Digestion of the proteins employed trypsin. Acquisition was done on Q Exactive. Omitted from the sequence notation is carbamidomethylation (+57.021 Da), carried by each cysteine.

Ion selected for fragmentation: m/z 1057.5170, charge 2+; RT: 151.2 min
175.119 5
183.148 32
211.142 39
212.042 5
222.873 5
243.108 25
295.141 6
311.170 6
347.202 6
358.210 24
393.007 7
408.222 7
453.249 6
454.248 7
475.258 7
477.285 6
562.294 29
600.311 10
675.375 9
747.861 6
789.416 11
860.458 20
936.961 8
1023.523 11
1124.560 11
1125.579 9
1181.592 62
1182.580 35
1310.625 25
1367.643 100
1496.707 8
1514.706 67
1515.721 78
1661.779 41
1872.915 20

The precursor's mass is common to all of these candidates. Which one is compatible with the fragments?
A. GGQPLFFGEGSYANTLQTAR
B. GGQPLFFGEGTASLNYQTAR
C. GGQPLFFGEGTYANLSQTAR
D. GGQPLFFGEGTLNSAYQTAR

(C)
b and y ions with a match: 12 for A, 13 for B, 17 for C and 13 for D.

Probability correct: 99%
Annotated peaks: y1 (175.119) | int. PL-CO (183.148) | int. PL (211.142) | b3 (243.108) | int. FF (295.141) | y3 (347.202) | int. PLF (358.210) | b5 (453.249) | y4 (475.258) | y5 (562.294) | b6 (600.311) | y6 (675.375) | y7 (789.416) | y8 (860.458) | y9 (1023.523) | y10 (1124.560) | y11 (1181.592) | y12 (1310.625) | y13 (1367.643) | y14-H2O (1496.707) | y14 (1514.706) | y14 isotope (1515.721) | y15 (1661.779)